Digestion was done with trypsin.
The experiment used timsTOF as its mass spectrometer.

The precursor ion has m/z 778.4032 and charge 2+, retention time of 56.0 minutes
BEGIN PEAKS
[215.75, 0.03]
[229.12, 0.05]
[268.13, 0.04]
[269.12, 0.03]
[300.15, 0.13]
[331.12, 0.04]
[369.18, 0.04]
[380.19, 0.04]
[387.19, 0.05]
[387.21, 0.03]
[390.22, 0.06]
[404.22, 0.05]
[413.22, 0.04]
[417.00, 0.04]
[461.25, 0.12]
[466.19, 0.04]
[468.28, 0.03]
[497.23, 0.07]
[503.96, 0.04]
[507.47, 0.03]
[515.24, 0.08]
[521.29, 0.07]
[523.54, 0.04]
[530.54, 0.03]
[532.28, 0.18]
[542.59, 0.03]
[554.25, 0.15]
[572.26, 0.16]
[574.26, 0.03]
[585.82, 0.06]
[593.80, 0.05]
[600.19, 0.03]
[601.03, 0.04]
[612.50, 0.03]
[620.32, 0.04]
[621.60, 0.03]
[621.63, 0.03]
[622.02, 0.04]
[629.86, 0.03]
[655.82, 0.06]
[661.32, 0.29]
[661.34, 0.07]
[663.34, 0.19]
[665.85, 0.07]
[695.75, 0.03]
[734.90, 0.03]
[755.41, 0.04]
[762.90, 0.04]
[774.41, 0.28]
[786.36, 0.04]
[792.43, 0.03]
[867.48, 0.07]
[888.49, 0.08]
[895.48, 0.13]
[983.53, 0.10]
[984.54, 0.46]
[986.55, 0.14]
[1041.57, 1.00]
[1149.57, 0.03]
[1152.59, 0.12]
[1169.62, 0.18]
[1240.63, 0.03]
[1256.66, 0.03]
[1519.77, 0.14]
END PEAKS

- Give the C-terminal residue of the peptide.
  Residue: arginine (R).

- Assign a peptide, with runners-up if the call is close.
  DLASQGPLLEAAQSR (confidence 99%)

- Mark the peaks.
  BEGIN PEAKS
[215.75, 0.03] [unknown]
[229.12, 0.05] [b2]
[268.13, 0.04] [unknown]
[269.12, 0.03] [unknown]
[300.15, 0.13] [b3]
[331.12, 0.04] [unknown]
[369.18, 0.04] [b4-H2O]
[380.19, 0.04] [unknown]
[387.19, 0.05] [b4]
[387.21, 0.03] [unknown]
[390.22, 0.06] [unknown]
[404.22, 0.05] [unknown]
[413.22, 0.04] [unknown]
[417.00, 0.04] [unknown]
[461.25, 0.12] [y4]
[466.19, 0.04] [unknown]
[468.28, 0.03] [unknown]
[497.23, 0.07] [b5-H2O]
[503.96, 0.04] [unknown]
[507.47, 0.03] [unknown]
[515.24, 0.08] [b5]
[521.29, 0.07] [y10++]
[523.54, 0.04] [unknown]
[530.54, 0.03] [unknown]
[532.28, 0.18] [y5]
[542.59, 0.03] [unknown]
[554.25, 0.15] [b6-H2O]
[572.26, 0.16] [b6]
[574.26, 0.03] [unknown]
[585.82, 0.06] [unknown]
[593.80, 0.05] [unknown]
[600.19, 0.03] [unknown]
[601.03, 0.04] [unknown]
[612.50, 0.03] [unknown]
[620.32, 0.04] [y12-NH3++]
[621.60, 0.03] [unknown]
[621.63, 0.03] [unknown]
[622.02, 0.04] [unknown]
[629.86, 0.03] [unknown]
[655.82, 0.06] [unknown]
[661.32, 0.29] [y6]
[661.34, 0.07] [unknown]
[663.34, 0.19] [unknown]
[665.85, 0.07] [unknown]
[695.75, 0.03] [unknown]
[734.90, 0.03] [unknown]
[755.41, 0.04] [unknown]
[762.90, 0.04] [unknown]
[774.41, 0.28] [y7]
[786.36, 0.04] [unknown]
[792.43, 0.03] [unknown]
[867.48, 0.07] [unknown]
[888.49, 0.08] [unknown]
[895.48, 0.13] [b9]
[983.53, 0.10] [unknown]
[984.54, 0.46] [y9]
[986.55, 0.14] [unknown]
[1041.57, 1.00] [y10]
[1149.57, 0.03] [b12-NH3]
[1152.59, 0.12] [y11-NH3]
[1169.62, 0.18] [y11]
[1240.63, 0.03] [unknown]
[1256.66, 0.03] [y12]
[1519.77, 0.14] [unknown]
END PEAKS

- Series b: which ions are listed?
  b2, b3, b4, b5, b6 and b9.

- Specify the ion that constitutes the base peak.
  Peak at m/z 1041.57, assigned y10: the last 10 residues (GPLLEAAQSR), charge 1+.

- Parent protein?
  Hydroxysteroid 17-beta dehydrogenase 1 (HSD17B1, G3MXL9), residues 39 to 53 (shared; other genes: 2).